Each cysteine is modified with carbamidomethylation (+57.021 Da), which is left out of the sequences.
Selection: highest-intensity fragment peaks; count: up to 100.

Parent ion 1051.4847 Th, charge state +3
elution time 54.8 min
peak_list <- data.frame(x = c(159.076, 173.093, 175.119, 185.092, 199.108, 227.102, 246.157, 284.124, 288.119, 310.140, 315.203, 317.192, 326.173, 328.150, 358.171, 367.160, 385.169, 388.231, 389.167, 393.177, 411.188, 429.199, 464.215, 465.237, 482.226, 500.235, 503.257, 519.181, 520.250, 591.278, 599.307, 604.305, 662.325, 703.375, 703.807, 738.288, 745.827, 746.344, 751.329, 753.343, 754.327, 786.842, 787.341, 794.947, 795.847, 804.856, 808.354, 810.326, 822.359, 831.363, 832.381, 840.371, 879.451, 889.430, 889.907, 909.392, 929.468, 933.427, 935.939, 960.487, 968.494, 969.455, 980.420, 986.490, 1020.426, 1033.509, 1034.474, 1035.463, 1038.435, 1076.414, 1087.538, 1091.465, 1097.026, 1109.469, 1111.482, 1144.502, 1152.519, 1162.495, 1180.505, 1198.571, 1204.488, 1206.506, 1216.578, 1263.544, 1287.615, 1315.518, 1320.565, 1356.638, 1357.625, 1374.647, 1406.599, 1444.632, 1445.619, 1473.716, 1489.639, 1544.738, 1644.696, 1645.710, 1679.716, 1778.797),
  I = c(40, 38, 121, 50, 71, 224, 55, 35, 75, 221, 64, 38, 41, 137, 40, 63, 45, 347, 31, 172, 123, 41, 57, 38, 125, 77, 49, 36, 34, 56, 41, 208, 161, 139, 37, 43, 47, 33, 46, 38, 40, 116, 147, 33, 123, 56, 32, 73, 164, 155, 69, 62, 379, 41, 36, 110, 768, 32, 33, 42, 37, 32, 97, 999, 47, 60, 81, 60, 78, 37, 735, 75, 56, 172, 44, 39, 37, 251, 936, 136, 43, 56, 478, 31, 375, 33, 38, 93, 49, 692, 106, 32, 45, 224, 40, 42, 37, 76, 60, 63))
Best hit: EASACPGHVEAAPETTAVSAETGPEVTDAAAR [99%]
Chemical formula: C129H206N38O52S | Calculated mass: 3151.4364 Da | Precursor mass error: -1.3 ppm | Share of listed intensity explained: 75% | Backbone bonds with an ion: 24 of 31 | Source protein: Protein MGARP (MGARP, Q8TDB4) | Position in protein: 135-166 | Species: Homo sapiens | Precursor neutral mass: 3151.432 Da | Order taken from the database: E1-S3, A4-C5, P6-H8, P13-E14, P24-E25
Peak annotations: 159.076 -> int. AS; 173.093 -> a2; 175.119 -> y1; 199.108 -> int. PE-CO; 227.102 -> int. PE; 246.157 -> y2; 284.124 -> int. GPE; 288.119 -> b3; 310.140 -> int. PET-H2O; 317.192 -> y3; 326.173 -> int. PEV; 328.150 -> int. PET; 385.169 -> int. ETGP; 388.231 -> y4; 389.167 -> int. SAET; 429.199 -> int. PETT; 465.237 -> y9++; 500.235 -> int. PETTA; 503.257 -> y5; 519.181 -> b5; 520.250 -> int. PGHVE; 599.307 -> int. PETTAV; 604.305 -> y6; 703.375 -> y7; 703.807 -> b14++; 754.327 -> b15++; 795.847 -> b16-H2O++; 804.856 -> b16++; 810.326 -> b8; 831.363 -> b17-H2O++; 840.371 -> b17++; 889.907 -> b18++; 909.392 -> b9; 929.468 -> y9; 933.427 -> b19++; 969.455 -> y10-NH3; 986.490 -> y10; 1020.426 -> b10-H2O; 1038.435 -> b10; 1087.538 -> y11; 1091.465 -> b11-H2O; 1109.469 -> b11; 1162.495 -> b12-H2O; 1180.505 -> b12; 1198.571 -> y12-H2O; 1216.578 -> y12; 1287.615 -> y13; 1356.638 -> y14-H2O; 1357.625 -> y14-NH3; 1374.647 -> y14; 1406.599 -> b14; 1473.716 -> y15; 1489.639 -> b15-H2O; 1544.738 -> y16; 1679.716 -> b17; 1778.797 -> b18

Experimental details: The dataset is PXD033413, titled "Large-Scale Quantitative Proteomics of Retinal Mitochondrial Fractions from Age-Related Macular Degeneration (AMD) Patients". The sample comes from Homo sapiens. Sample conditions: material: retinal pigment epithelium, organelle-enriched fraction; clinical group: no AMD (Minnesota Grading System stage 1). Cleavage enzyme: trypsin. These spectra were measured on Orbitrap Fusion Lumos.